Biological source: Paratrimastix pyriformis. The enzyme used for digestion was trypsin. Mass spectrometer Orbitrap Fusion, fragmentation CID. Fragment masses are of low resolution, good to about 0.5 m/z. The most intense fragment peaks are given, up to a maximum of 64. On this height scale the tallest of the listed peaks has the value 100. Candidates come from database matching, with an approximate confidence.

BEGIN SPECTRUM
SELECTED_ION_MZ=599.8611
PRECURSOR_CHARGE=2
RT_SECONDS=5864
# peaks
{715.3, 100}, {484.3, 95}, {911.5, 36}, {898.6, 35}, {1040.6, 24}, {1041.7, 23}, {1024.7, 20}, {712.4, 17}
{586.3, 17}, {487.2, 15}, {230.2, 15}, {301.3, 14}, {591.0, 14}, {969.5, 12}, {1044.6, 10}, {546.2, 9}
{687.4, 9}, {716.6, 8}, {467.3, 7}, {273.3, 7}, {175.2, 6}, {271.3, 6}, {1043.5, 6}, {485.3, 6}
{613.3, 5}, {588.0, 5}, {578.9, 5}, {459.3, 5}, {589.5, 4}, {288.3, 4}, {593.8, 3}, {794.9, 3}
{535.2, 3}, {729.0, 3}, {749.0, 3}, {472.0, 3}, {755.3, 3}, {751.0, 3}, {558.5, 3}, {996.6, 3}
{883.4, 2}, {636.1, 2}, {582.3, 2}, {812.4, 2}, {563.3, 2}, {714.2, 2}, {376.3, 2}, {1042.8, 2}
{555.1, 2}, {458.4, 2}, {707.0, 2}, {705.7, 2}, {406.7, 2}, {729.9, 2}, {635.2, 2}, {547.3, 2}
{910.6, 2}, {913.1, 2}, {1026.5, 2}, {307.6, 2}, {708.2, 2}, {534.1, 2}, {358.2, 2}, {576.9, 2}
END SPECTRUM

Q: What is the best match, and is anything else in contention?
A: {"[+229.1629]-AWVEPVIR": "almost certain, 99%"}

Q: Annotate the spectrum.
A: y1 175.2, y2 288.3, y4 484.3, y5 613.3, y6 712.4, y7 898.6, b1 301.3, b2 487.2, b3 586.3, b4 715.3, b5 812.4, b6 911.5, b7 1024.7, y2-17 271.3, y4-17 467.3, a1 273.3, a2 459.3, a3 558.5, a4 687.4, a7 996.6, prec-18^2 591.0, y4 13C 485.3

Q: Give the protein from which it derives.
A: Uncharacterized protein (PAPYR_1425, A0ABQ8USX0), residues 470 to 477.

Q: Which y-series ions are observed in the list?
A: y1, y2, y4, y5, y6 and y7.